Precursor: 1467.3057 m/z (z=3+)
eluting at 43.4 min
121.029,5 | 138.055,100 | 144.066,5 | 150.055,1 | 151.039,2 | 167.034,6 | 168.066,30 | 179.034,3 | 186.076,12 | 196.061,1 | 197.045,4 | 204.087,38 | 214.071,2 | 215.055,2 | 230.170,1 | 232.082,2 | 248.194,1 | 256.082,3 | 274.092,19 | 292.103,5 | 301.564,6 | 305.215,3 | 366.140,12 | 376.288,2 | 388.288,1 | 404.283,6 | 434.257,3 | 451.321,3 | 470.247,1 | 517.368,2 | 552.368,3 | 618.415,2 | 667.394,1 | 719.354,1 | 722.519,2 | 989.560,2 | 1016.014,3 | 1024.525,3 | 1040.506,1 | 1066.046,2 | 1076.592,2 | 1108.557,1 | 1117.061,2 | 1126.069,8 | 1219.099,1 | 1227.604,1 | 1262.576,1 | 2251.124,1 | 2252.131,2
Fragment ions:
* 470.247 = y4
* 404.283 = b1
* 517.368 = b2
* 618.415 = b3
* 989.560 = b6
* 1076.592 = b7
* 376.288 = a1
* 138.055 = HexNAc fragment
* 144.066 = HexNAc fragment
* 168.066 = HexNAc-2H2O
* 186.076 = HexNAc-H2O
* 204.087 = HexNAc
* 274.092 = NeuAc-H2O
* 292.103 = NeuAc
* 366.140 = HexHexNAc
* 1024.525 = Y0²⁺
* 1126.069 = Y1²⁺
* 1227.604 = Y2²⁺
* 2251.124 = Y1
* 305.215 = cleaved tag
* 2252.131 = Y1+i
Peptide: [TMTpro]-VLTNQESPYQNHTGR carrying about 2352 Da of N-glycan of unsettled composition
Posterior probability: 90%
Other possibilities: -

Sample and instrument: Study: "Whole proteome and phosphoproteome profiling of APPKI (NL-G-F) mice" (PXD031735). Organism(s): Mus musculus. Sample details: material: brain. Digestion was done with trypsin. The spectra come from Q Exactive HF, and fragmentation was by HCD.